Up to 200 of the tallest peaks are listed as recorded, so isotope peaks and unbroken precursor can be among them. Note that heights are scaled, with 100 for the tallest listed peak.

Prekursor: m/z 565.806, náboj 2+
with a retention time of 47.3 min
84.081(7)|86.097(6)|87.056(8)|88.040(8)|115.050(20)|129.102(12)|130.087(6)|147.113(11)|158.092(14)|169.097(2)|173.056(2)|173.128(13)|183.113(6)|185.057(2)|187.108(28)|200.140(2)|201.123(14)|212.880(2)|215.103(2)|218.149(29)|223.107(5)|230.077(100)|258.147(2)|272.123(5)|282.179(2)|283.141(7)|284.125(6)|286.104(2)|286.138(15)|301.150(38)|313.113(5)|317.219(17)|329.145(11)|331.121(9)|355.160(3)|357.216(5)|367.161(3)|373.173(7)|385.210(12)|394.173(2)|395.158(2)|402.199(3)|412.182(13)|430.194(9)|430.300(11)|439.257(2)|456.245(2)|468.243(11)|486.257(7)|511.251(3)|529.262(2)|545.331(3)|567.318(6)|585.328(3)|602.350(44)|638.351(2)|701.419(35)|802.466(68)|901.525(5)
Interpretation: GGDVTVGDLVAK, probability 99%
Modifications: none
Formula: C48H83N13O18
Monoisotopic mass: 1129.5979 Da
Share of listed intensity explained: 83%
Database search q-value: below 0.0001
Neutral mass: 1129.597 Da
Residues the ladder does not order: none
Assigned peaks: K-NH3 immonium (84.081); L/I immonium (86.097); a2 (87.056); D immonium (88.040); b2 (115.050); y1-H2O (129.102); y1-NH3 (130.087); y1 (147.113); int(GD) (173.056); int(DV-CO) (187.108); y2-H2O (200.140); y2-NH3 (201.123); int(DV) (215.103); y2 (218.149); b3 (230.077); int(TVG) (258.147); int(GDV) (272.123); int(GDL) (286.138); a4 (301.150); y3 (317.219); b4 (329.145); int(VTVG) (357.216); int(GDVT) (373.173); int(VGDL) (385.210); a5 (402.199); b5-H2O (412.182); b5 (430.194); y4 (430.300); b6-H2O (511.251); b6 (529.262); y5 (545.331); y6-NH3 (585.328); y6 (602.350); y7 (701.419); y8 (802.466); y9 (901.525)

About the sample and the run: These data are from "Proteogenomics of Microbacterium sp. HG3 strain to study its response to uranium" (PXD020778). Organism: Microbacterium sp. Sample conditions: strain: HG3. Protease: trypsin. Spectrometer: Q Exactive HF.